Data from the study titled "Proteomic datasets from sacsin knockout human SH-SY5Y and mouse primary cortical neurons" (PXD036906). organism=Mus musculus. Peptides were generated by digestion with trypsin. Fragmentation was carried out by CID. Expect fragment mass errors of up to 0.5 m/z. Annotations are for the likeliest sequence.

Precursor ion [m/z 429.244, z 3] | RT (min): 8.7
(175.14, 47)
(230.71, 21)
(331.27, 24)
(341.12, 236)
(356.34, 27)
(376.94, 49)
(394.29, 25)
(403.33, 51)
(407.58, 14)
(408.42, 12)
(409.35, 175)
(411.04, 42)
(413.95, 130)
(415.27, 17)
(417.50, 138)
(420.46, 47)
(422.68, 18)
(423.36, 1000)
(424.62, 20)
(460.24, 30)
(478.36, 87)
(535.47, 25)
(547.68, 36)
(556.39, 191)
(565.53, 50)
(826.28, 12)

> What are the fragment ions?
y1	175.14
y2	331.27
y3	460.24
y3++	230.71
b4++	356.34
b5++	413.95
b6++	478.36
b7++	556.39
b3-NH3	565.53
p-H2O+++	423.36

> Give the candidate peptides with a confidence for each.
(tmt)-RVPEDERR
P(correct): 98%

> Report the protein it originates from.
Large ribosomal subunit protein bL19m (Mrpl19, Q9D338), residues 67 to 74.

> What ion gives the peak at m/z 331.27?
m/z 331.27 represents y2, namely the last 2 residues (RR), charge 1+.

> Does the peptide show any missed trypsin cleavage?
The count is 2, after R1 and R7.

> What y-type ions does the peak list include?
y1, y2 and y3.